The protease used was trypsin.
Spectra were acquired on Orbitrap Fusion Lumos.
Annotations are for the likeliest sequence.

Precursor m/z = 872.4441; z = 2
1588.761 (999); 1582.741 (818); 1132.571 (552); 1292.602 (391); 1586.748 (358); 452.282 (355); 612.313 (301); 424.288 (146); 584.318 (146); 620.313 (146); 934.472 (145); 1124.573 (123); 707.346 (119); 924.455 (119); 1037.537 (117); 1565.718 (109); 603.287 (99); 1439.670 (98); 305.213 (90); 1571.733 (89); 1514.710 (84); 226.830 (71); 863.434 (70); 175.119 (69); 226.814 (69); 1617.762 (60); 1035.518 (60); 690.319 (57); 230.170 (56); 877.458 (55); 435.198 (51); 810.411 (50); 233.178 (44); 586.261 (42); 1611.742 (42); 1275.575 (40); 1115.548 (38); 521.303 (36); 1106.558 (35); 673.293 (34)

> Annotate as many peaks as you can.
175.119 y1, 620.313 y5, 707.346 y6, 877.458 y8, 934.472 y9, 1035.518 y10, 1132.571 y11, 1292.602 y12, 452.282 b1, 612.313 b2, 810.411 b4, 924.455 b6, 1037.537 b7, 1124.573 b8, 435.198 y3-NH3, 603.287 y5-NH3, 690.319 y6-NH3, 1115.548 y11-NH3, 1275.575 y12-NH3, 1106.558 b8-H2O, 424.288 a1, 584.318 a2, 863.434 precursor-H2O++, 305.213 whole tag

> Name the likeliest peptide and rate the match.
(+304.21)-FC(+57.02)PTGGISPANYR
Est. probability: 0.99